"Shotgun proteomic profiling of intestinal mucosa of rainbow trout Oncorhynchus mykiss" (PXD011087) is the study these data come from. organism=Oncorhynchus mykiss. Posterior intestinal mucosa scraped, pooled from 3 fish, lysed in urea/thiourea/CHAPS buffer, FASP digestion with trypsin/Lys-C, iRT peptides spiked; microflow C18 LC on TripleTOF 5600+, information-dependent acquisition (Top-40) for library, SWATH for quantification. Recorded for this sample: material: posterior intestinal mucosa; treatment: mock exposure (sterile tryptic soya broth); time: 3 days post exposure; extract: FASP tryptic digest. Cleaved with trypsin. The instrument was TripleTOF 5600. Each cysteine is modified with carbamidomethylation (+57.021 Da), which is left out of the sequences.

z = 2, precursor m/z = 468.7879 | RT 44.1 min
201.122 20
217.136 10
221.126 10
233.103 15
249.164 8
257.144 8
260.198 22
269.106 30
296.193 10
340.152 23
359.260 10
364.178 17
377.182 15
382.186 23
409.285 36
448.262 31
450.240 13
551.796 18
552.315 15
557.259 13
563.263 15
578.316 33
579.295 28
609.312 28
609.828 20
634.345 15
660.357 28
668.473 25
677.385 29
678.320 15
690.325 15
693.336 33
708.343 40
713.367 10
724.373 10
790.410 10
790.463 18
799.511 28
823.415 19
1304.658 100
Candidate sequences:
1. HMLPVVLK	confident
Formula: C44H77N11O9S
Theoretical neutral mass: 935.5626 Da
Mass error: -1.5 ppm
Backbone bonds with an ion: 6 of 7
Neutral mass: 935.561 Da
Order taken from the database: P4-V5
Peaks accounted for: b5 (578.32); b2 (269.11); b6 (677.39); y7 (799.51); y6 (668.47); b3 (382.19); y2 (260.20); b7 (790.46); b3-H2O (364.18); y3 (359.26)